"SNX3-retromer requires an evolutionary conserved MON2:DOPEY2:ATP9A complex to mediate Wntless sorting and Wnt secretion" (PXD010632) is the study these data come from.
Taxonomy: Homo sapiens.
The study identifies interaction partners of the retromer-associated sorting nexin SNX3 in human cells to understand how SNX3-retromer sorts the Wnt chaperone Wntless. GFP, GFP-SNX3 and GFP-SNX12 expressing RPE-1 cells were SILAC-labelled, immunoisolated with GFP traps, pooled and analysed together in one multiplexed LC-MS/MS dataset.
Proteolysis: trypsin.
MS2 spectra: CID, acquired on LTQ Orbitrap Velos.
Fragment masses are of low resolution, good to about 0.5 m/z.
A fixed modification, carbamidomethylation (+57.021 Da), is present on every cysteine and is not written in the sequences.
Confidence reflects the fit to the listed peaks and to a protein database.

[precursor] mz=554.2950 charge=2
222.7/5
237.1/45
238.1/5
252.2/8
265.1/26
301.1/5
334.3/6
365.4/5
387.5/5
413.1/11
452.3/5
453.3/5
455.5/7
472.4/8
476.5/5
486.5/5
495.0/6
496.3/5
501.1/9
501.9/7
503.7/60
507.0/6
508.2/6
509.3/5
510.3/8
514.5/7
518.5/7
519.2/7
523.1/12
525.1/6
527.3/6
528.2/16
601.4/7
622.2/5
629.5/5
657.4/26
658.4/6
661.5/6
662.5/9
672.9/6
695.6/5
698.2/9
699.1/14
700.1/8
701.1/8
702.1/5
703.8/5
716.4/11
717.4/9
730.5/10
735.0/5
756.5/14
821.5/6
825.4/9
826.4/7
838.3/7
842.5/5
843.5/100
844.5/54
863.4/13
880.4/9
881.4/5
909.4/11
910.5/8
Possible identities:
- TYSVEYLPK(+8), 99%
Modified residues: a heavy SILAC label on K9; Share of listed intensity explained: 52%; Backbone bonds with an ion: 7 of 8; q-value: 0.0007; Protein match: Filamin-B (FLNB, O75369); Location: 314-322; Stretches of unproven order: P8-K9
Fragment ions:
252.2  y2
365.4  y3
528.2  y4
657.4  y5
756.5  y6
843.5  y7
503.7  y8++
265.1  b2
510.3  y4-H2O
825.4  y7-H2O
838.3  b7-H2O
237.1  a2
658.4  y5 isotope
844.5  y7 isotope